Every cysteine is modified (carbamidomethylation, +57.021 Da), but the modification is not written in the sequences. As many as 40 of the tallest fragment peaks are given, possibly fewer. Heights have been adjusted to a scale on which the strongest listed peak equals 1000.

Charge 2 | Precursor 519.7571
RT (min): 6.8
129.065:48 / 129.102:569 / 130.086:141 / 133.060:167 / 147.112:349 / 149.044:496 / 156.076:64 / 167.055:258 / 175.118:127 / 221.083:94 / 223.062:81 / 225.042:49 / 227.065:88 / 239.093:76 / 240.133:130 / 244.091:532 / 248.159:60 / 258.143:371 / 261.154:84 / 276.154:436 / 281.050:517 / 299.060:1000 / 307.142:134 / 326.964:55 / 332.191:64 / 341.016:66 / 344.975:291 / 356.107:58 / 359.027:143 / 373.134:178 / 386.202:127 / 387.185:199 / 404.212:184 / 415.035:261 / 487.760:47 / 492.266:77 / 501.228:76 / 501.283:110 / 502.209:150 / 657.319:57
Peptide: KEM(ox)ADVTTK 0.90
Modifications: oxidation on M3; Calculated monoisotopic mass: 1037.5063 Da; Explained intensity: 23%; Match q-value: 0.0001; Taxon: Mus musculus; Measured neutral mass: 1037.500 Da; Order not fixed by the main ion series: K1-E2, M3-T7
Annotation:
y1: 147.112
y2: 248.159
b2: 258.143
y1-H2O: 129.102
y1-NH3: 130.086
b2-H2O: 240.133
b7-H2O^2+: 387.185
parent-CH4SO^2+: 487.760

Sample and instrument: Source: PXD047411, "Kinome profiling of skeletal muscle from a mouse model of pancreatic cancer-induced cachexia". The sample derives from Mus musculus. Sample conditions: strain: C57BL/6J; material: quadriceps muscle; extract: multiplexed kinase inhibitor bead enrichment. Protease used: trypsin. Fragmentation by HCD; spectra measured on Q Exactive HF.